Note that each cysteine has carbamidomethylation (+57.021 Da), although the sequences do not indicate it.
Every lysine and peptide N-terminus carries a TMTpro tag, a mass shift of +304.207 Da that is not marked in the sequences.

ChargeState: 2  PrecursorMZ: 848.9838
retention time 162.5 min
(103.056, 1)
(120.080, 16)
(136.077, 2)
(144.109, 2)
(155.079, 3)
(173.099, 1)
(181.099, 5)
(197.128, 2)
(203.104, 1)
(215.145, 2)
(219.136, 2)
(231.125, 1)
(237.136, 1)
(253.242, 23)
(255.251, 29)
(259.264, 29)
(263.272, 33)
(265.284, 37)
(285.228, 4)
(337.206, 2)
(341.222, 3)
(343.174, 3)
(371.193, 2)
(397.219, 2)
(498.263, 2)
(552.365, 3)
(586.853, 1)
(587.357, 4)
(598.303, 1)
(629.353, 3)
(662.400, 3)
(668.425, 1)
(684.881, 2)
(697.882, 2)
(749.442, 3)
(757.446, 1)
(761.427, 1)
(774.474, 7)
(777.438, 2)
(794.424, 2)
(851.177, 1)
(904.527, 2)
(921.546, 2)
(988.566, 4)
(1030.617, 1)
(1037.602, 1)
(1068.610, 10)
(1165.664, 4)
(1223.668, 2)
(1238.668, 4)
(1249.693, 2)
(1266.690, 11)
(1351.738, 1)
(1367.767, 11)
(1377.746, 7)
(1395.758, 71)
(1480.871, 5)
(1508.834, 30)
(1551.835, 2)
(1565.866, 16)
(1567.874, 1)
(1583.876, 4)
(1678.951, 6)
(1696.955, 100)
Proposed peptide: VRVDFFPTEIGL
Assignment confidence: firm
Molecular formula: C74[13C]7H126N16[15N]2O21 | Calculated monoisotopic mass: 1695.9520 Da | Error: +0.6 ppm | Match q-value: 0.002 | Source protein: Protein-glutamine gamma-glutamyltransferase 2 (Tgm2, G3GXZ0) | Precursor neutral mass: 1695.953 Da | Peptide ends: one end was not made by the enzyme
Fragment matches: 120.080 Imm-F, 629.353 y6, 757.446 b4-17, 774.474 b4, 904.527 b5-17, 921.546 b5, 1068.610 b6, 1165.664 b7, 1249.693 b8-17, 1367.767 a9, 1377.746 b9-18, 1395.758 b9, 1508.834 b10, 1565.866 b11, 1696.955 prec

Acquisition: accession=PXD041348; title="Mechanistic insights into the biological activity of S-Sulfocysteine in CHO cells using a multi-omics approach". Biological source: Cricetulus griseus. Sample details: run type: fraction series; strain: CHO-K1 GS; material: cells; extract: tryptic peptides, high pH reversed-phase fraction; fraction: fraction 3. Enzymatic digestion was performed using trypsin. Data acquired on timsTOF Pro.